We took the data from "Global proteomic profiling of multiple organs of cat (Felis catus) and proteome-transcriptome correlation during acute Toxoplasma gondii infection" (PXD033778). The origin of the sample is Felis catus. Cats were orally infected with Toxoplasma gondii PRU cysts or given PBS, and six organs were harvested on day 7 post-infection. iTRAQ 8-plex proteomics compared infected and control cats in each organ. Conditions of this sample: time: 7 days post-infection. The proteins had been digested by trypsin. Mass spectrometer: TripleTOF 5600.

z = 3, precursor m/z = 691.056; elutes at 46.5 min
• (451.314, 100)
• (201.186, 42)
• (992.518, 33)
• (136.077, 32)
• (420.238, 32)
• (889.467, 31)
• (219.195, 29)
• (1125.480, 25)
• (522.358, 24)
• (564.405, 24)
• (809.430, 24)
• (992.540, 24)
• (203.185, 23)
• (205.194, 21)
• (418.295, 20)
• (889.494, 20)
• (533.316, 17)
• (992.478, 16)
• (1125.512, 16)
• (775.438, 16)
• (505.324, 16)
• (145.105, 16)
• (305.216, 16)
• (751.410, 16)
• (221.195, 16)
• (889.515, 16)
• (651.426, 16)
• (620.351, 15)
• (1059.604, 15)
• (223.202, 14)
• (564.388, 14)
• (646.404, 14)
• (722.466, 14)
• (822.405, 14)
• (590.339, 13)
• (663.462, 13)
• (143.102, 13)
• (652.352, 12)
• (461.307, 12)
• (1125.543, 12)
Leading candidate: [iTRAQ8plex]-GVESLSDIEMALAK[iTRAQ8plex] (90%)
PTMs: an iTRAQ 8-plex tag on the N-terminus and an iTRAQ 8-plex tag on K14; Chemical formula: C76[13C]14H155N21[15N]2O29S; Calculated monoisotopic mass: 2070.1492 Da; Bonds covered: 5 of 13; Protein: Microtubule-associated protein (MAP4, A0ABI8AQJ9); Protein positions: 386-399; Species: Felis catus; Neutral mass: 2070.146 Da
Interpreted peaks: 451.31 [y1+]; 461.31 [b2+]; 505.32 [y2-NH3+]; 522.36 [y2+]; 590.34 [b3+]; 992.52 [b7+]